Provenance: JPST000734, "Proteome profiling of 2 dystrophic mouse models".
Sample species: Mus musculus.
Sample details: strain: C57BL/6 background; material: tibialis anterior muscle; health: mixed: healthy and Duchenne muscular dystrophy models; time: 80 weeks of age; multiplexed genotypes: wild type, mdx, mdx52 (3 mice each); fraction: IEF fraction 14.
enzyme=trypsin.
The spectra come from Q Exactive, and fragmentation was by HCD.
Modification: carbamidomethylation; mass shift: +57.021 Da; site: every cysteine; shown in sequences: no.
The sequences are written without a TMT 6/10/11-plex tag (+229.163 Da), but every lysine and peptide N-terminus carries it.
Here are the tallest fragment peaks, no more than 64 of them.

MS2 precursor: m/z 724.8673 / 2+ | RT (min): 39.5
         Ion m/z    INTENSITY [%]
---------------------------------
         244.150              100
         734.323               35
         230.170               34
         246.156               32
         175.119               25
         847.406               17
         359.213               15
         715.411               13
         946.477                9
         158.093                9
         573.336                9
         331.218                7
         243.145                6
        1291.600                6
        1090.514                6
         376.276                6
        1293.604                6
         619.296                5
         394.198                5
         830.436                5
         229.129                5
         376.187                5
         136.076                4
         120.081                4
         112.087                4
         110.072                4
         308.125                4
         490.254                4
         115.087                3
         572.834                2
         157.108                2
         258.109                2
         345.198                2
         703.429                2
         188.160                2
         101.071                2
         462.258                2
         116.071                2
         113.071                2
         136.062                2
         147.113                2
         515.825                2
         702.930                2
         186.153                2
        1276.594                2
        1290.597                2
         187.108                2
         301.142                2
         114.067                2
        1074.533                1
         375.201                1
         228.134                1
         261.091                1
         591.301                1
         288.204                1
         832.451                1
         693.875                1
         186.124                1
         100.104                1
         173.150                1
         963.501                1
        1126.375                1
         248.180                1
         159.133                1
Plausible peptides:
1. EMEDIVQEAR	0.99
Formula: C57[13C]4H102N15[15N]O22S
Calculated monoisotopic mass: 1447.7180 Da
Error: +1.4 ppm
Matched intensity: 54%
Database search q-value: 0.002
Neutral mass: 1447.720 Da
Termini: one end was not made by the enzyme
Stretches of unproven order: none
Peak identities: 734.323: b4 | 230.170: whole tag | 246.156: y2 | 175.119: y1 | 847.406: b5 | 359.213: b1 | 715.411: y6 | 946.477: b6 | 158.093: y1-NH3 | 331.218: a1 | 1090.514: y9 | 619.296: b3 | 830.436: y7 | 229.129: y2-NH3 | 112.087: imm R-NH3 | 490.254: b2 | 157.108: y1-H2O | 258.109: int. QE | 101.071: imm Q | 462.258: a2 | 1074.533: b7 | 375.201: y3 | 228.134: int. VQ | 261.091: int. ME | 591.301: a3